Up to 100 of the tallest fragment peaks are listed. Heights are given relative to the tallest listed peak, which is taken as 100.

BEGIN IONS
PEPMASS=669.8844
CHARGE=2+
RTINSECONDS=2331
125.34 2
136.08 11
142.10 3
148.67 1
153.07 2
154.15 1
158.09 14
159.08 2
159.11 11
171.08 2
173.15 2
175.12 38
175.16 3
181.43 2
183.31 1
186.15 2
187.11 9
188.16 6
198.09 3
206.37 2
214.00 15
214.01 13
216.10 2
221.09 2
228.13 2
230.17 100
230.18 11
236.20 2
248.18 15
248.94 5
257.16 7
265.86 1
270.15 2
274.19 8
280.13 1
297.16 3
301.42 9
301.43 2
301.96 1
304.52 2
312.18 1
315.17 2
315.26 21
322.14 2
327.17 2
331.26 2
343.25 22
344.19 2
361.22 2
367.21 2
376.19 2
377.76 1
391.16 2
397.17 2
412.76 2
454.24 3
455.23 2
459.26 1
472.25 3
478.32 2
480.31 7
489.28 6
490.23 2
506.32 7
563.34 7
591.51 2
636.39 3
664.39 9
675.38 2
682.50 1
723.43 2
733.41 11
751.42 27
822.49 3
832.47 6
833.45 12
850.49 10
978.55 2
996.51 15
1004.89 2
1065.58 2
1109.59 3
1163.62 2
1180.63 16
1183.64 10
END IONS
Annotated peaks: 175.12 is y1, 274.19 is y2, 361.22 is y3, 489.28 is y4, 675.38 is y6, 833.45 is y8, 996.51 is y9, 343.25 is b1, 506.32 is b2, 563.34 is b3, 664.39 is b4, 751.42 is b5, 850.49 is b6, 978.55 is b7, 1065.58 is b8, 158.09 is y1-17, 257.16 is y2-17, 344.19 is y3-17, 472.25 is y4-17, 733.41 is b5-18, 832.47 is b6-18, 315.26 is a1, 478.32 is a2, 636.39 is a4, 723.43 is a5, 822.49 is a6, 159.08 is int. GT, 159.11 is int. SV-28, 187.11 is int. SV, 198.09 is int. QS-18, 216.10 is int. QS, 221.09 is int. YG, 228.13 is int. VQ, 297.16 is int. SVQ-18, 315.17 is int. SVQ, 322.14 is int. YGT, 136.08 is immonium Y, 230.17 is tag ion
Suggested sequence: (tmt)-LYGTSVQSVR
Certainty: secure
Also possible: none close
Elemental formula: C56[13C]4H100N15[15N]O18; Backbone bonds with an ion: 9 of 9; Termini: one end was not made by the enzyme; Order not fixed by the main ion series: none

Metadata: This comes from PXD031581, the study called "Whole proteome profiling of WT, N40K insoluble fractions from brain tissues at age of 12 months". In terms of species, the sample is from Mus musculus. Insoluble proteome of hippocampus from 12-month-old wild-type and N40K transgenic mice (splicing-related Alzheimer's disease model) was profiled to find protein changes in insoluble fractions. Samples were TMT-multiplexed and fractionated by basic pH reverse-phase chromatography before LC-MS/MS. Sample conditions: run type: fraction series; material: hippocampus; time: 12 months of age; extract: RIPA-insoluble fraction (8 M urea, 2% SDS); tmt mix: wild type and N40K transgenic; fraction: 15. The proteins were cleaved with trypsin. These are HCD spectra acquired on Q Exactive HF.